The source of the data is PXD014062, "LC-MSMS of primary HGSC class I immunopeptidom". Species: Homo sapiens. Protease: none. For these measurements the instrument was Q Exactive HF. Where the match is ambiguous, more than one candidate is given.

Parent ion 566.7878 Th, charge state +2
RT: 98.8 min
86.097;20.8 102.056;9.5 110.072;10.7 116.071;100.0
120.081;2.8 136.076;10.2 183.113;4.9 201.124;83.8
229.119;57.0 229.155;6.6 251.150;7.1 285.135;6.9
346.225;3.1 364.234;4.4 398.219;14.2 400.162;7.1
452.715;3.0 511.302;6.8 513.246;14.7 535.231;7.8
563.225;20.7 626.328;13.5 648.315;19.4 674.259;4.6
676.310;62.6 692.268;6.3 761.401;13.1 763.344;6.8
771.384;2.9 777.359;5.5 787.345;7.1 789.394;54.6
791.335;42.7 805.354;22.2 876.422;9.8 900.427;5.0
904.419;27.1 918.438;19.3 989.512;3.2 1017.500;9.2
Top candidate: DLWNFLDIP (fairly confident); VEYDFHLLP (doubtful)
Monoisotopic mass: 1131.5601 Da | Explained intensity: 64% | Bond coverage: 5 of 8 | Residues the ladder does not order: D1-L2, W3-F5
Matched peaks under the best match: {"116.071": "y1", "229.155": "y2", "229.119": "b2", "676.310": "b5", "789.394": "b6", "904.419": "b7", "1017.500": "b8", "771.384": "b6-H2O", "201.124": "a2", "648.315": "a5", "761.401": "a6", "876.422": "a7", "989.512": "a8", "86.097": "L/I immonium", "120.081": "F immonium"}